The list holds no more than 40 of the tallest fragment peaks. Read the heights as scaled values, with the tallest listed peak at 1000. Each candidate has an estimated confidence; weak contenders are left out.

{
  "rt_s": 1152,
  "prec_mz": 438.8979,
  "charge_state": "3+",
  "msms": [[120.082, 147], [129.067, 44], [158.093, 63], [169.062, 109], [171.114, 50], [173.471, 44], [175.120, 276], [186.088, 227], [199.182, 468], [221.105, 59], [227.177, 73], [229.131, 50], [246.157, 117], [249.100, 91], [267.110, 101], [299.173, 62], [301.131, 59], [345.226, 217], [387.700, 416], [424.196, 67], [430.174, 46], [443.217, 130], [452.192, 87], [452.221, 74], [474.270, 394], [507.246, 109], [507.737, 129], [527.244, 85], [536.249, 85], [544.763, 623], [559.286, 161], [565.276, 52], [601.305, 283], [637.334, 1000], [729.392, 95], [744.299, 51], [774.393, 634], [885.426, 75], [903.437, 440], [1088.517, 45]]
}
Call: ILGQEHYEVAR
Confidence in the match: firm, 99%
PTMs: none
Formula: C58H91N17O18
Precursor mass error: -0.7 ppm
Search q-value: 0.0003
Protein: ATP synthase subunit beta (atpD, Q1Q3H0)
Neutral mass: 1313.672 Da
Stretches of unproven order: G3-Q4
Interpreted peaks: 175.120 = y1, 246.157 = y2, 345.226 = y3, 474.270 = y4, 637.334 = y5, 774.393 = y6, 387.700 = y6²⁺, 903.437 = y7, 452.221 = y7²⁺, 1088.517 = y9, 544.763 = y9²⁺, 601.305 = y10²⁺, 227.177 = b2, 158.093 = y1-NH3, 229.131 = y2-NH3, 885.426 = y7-H2O, 443.217 = y7-H2O²⁺, 507.246 = y8-H2O²⁺, 507.737 = y8-NH3²⁺, 536.249 = y9-NH3²⁺, 199.182 = a2, 171.114 = internal LG, 186.088 = internal GQ, 249.100 = internal EH-H2O, 267.110 = internal EH, 299.173 = internal LGQ, 301.131 = internal HY, 430.174 = internal EHY, 452.192 = internal GQEH

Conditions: The sample derives from Candidatus Kuenenia stuttgartensis. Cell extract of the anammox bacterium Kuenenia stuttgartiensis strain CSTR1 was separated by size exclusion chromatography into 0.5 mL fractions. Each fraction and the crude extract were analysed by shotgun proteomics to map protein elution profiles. The sample: run type: fraction series; strain: CSTR1; material: cell extract; extract: size exclusion fraction F3 (0.5 mL); fraction: F3. Proteins were proteolysed with trypsin. MS2 spectra: HCD, acquired on Orbitrap Fusion.